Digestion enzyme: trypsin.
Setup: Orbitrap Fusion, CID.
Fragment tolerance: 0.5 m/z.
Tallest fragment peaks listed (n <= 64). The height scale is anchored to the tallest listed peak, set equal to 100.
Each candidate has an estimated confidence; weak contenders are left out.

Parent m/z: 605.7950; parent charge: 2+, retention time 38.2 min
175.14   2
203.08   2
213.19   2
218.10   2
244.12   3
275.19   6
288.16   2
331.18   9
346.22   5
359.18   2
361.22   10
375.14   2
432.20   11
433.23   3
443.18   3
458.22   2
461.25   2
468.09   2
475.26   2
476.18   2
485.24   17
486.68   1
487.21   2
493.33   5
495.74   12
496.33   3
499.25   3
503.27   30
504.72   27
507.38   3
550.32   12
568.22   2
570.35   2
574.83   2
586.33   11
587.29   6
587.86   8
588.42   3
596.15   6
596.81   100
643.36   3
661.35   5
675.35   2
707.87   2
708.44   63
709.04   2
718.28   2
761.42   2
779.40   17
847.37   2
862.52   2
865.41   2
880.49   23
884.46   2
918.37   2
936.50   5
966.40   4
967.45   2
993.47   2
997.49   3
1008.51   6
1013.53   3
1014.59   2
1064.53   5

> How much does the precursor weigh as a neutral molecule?
1209.575 Da, i.e. (m/z − 1.00728) × 2.

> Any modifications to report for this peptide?
No.

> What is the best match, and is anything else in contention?
AMQTATGGFAGAK
Confidence: 0.99

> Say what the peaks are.
ion	m/z
b(2)	203.08
y(3)	275.19
b(3)	331.18
y(4)	346.22
b(4)	432.20
b(4) isotope	433.23
b(5)-H2O	485.24
y(5)	493.33
y(11)-H2O^2+	495.74
b(5)	503.27
y(11)^2+	504.72
y(6)	550.32
y(12)^2+	570.35
b(6)-H2O	586.33
parent-H2O^2+	596.81
b(7)-H2O	643.36
b(7)	661.35
y(8)	708.44
y(9)	779.40
y(10)-H2O	862.52
b(9)	865.41
y(10)	880.49
b(10)	936.50
b(11)	993.47
y(11)	1008.51
b(12)	1064.53

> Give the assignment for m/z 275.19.
Peak m/z 275.19 -> y(3): the last 3 residues (GAK), charge 1+.

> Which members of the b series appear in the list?
b2, b3, b4, b5, b7, b9, b10, b11 and b12.